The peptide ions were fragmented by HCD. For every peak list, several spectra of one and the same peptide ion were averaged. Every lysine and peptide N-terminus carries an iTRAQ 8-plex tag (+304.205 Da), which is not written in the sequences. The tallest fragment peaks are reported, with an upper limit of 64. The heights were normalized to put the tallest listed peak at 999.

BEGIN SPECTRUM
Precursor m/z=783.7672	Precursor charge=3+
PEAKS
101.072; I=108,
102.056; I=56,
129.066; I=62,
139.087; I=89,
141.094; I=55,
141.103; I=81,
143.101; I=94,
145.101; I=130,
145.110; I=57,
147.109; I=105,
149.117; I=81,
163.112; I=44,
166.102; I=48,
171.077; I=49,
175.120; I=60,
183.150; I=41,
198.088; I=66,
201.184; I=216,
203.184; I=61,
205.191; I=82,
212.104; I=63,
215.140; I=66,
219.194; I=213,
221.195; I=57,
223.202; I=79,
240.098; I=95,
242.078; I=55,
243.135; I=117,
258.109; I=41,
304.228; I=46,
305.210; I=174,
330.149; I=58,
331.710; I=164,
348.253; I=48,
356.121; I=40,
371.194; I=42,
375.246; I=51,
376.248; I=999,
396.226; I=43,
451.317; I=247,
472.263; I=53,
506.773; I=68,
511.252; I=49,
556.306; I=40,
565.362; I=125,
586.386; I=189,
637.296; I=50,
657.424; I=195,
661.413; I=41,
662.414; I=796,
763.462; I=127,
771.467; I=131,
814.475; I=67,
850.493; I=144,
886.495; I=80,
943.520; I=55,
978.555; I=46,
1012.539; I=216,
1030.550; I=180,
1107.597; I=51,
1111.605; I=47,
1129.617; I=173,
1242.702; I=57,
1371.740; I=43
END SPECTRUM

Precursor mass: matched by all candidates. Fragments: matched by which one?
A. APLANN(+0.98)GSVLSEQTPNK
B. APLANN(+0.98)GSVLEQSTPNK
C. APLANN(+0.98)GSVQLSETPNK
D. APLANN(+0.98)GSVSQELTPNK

B, i.e. APLANN(+0.98)GSVLEQSTPNK.

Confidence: confident, 98%
Peak identities:
m/z 101.072: imm Q
m/z 102.056: imm E
m/z 212.104: int. PN
m/z 215.140: int. LE-CO
m/z 240.098: int. EQ-H2O
m/z 243.135: int. LE
m/z 258.109: int. EQ
m/z 305.210: intact tag
m/z 331.710: y3 2+
m/z 348.253: a1
m/z 371.194: int. LEQ
m/z 376.248: b1
m/z 396.226: int. PLAN
m/z 451.317: y1
m/z 511.252: int. PLANN(+0.98)
m/z 565.362: y2
m/z 586.386: b3
m/z 657.424: b4
m/z 662.414: y3
m/z 763.462: y4
m/z 771.467: b5
m/z 850.493: y5
m/z 886.495: b6
m/z 943.520: b7
m/z 978.555: y6
m/z 1012.539: b8-H2O
m/z 1030.550: b8
m/z 1107.597: y7
m/z 1111.605: b9-H2O
m/z 1129.617: b9
m/z 1242.702: b10
m/z 1371.740: b11